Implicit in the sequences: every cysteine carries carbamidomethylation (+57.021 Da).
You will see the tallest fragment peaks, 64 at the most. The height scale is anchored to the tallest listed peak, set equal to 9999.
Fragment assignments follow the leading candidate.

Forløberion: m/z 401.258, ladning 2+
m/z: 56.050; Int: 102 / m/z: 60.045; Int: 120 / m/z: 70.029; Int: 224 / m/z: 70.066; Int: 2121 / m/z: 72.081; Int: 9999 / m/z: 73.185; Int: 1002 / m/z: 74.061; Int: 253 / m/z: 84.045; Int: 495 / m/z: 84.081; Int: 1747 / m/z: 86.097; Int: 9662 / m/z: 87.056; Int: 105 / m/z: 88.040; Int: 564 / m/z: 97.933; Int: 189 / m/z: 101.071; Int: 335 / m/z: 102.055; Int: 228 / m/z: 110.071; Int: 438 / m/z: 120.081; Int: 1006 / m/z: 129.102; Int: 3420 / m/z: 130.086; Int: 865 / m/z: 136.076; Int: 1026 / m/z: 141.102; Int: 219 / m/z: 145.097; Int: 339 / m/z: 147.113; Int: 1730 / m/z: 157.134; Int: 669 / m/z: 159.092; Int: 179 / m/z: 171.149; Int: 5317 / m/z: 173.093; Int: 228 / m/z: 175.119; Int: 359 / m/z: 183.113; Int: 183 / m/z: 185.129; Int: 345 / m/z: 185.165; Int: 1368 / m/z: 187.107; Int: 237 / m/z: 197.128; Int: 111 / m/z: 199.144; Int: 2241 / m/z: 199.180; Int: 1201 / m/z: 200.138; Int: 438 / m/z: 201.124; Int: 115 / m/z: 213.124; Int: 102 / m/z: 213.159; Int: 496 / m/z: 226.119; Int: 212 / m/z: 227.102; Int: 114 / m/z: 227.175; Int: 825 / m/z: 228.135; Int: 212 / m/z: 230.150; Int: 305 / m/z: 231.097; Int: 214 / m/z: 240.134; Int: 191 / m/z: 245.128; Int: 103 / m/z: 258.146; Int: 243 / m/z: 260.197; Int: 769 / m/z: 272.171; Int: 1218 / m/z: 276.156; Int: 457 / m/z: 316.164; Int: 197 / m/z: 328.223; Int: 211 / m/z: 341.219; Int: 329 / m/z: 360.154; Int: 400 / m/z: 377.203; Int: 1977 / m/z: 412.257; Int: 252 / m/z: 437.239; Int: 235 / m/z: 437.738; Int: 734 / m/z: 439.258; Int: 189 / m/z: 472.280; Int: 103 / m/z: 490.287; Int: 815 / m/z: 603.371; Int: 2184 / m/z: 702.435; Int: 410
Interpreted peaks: 147.11 is y1; 276.16 is y2; 377.20 is y3; 490.29 is y4; 603.37 is y5; 702.44 is y6; 199.14 is b2; 129.10 is y1-H2O; 130.09 is y1-NH3; 258.15 is y2-H2O; 472.28 is y4-H2O; 171.15 is a2; 185.17 is internal VI-CO; 199.18 is internal II-CO; 213.16 is internal VI; 227.18 is internal II; 231.10 is internal TE; 328.22 is internal IIT; 72.08 is imm. V; 74.06 is imm. T; 84.05 is imm. E-H2O; 84.08 is imm. K-NH3; 86.10 is imm. L/I; 102.06 is imm. E
Assignment: VVIITEK [99%]
PTMs: none
Elemental formula: C37H68N8O11
Calculated monoisotopic mass: 800.5008 Da
Cleavages seen: 6 of 6
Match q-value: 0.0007
Organism: Nematostella vectensis
Order not fixed by the main ion series: none

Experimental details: Sample source (organism): Nematostella vectensis. Digest: trypsin. Tandem mass spectra were obtained on Q Exactive by means of HCD fragmentation.